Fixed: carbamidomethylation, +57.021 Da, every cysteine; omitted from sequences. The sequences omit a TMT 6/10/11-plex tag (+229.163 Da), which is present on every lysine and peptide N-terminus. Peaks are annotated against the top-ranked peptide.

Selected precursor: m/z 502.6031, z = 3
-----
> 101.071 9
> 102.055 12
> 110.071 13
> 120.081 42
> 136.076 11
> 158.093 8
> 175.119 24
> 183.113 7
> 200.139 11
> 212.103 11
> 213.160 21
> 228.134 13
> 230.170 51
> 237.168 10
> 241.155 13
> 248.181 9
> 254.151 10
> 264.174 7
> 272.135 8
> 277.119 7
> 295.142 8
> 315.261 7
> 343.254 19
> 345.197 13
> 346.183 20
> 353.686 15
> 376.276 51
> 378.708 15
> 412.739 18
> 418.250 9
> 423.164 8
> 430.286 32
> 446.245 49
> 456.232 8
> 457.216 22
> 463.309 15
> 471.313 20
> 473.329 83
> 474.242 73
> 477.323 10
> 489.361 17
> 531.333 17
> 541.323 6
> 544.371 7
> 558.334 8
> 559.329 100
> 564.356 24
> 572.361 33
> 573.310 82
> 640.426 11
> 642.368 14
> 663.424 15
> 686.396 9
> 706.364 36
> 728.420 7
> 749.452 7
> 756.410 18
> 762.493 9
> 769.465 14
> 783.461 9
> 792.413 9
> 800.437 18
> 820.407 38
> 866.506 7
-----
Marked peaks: 175.119 is y1; 346.183 is y3; 474.242 is y4; 573.310 is y5; 686.396 is y6; 800.437 is y7; 345.197 is b1; 446.245 is b2; 559.329 is b3; 706.364 is b4; 820.407 is b5; 158.093 is y1-NH3; 272.135 is y2-NH3; 456.232 is y4-H2O; 457.216 is y4-NH3; 541.323 is b3-H2O; 642.368 is b4-CH4SO; 756.410 is b5-CH4SO; 418.250 is a2; 531.333 is a3; 792.413 is a5; 200.139 is int. NL-CO; 213.160 is int. LV; 228.134 is int. NL; 101.071 is immonium Q; 230.170 is cleaved tag
Best hit: DTLM[+15.9949]NLVQGNR
How sure: high, 99%
Other candidates: nothing close
Mods: oxidation on M4
Calculated monoisotopic mass: 1504.7871 Da
Intensity explained: 53%
Bond coverage: 9 of 10
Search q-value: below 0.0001
Neutral mass: 1504.787 Da
Order not fixed by the main ion series: G9-N10

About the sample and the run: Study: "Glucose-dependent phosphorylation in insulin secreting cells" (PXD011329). Material from Rattus norvegicus was analysed. The sample: strain: INS-1E; material: cell lysate; medium: Krebs-Ringer bicarbonate HEPES buffer; multiplexed conditions: high glucose 16.7 mM and low glucose 2.5 mM at 5, 30 and 60 min. Cleaved with trypsin. Measurements were performed with LTQ Orbitrap Elite as the instrument.